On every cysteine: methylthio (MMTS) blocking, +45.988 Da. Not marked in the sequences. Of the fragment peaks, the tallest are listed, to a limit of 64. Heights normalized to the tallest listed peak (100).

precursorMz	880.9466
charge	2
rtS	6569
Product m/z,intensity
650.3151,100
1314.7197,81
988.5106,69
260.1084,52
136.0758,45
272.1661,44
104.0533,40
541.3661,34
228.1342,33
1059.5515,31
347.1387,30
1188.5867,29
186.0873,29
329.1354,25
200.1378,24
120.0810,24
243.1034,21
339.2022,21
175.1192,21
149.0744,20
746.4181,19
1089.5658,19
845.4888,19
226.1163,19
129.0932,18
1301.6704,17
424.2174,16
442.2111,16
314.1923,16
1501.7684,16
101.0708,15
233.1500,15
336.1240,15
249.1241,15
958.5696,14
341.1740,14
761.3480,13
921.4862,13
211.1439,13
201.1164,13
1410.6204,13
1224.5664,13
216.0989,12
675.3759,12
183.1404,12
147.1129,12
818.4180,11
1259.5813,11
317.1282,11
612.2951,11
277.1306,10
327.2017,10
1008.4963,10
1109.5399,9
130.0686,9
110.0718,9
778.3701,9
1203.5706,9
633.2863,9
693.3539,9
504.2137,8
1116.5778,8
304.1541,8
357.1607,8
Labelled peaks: y1 at 147.11, y3 at 424.22, y5 at 650.32, y6 at 778.37, y8 at 988.51, y9 at 1059.55, y10 at 1188.59, y11 at 1301.67, y13 at 1501.77, b2 at 260.11, b3 at 347.14, y5-NH3 at 633.29, y6-NH3 at 761.35, b4-H2O at 442.21, internal PLQ at 339.20, Imm-Q at 101.07, Imm-M at 104.05, Imm-Y at 136.08
Sequence: MQSLLEAPLQPENYK [very strong, 99%]
PTMs: none
Chemical formula: C78H125N19O25S
Monoisotopic mass: 1759.8815 Da
Mass error: -1.6 ppm
Bond coverage: 10 of 14
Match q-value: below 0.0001
Protein match: Putative helicase MOV-10 (MOV10, Q5ZKD7)
Location: 320-334
Order taken from the database: M1-Q2, P8-L9, P11-E12, N13-Y14

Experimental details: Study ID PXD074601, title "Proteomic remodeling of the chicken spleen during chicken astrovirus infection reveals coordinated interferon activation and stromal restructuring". The sample was sourced from Gallus gallus. Recorded for this sample: strain: specific-pathogen-free White Leghorn; material: spleen; time: 4 days post-infection. The sample was digested using trypsin. The spectra were recorded on Q Exactive.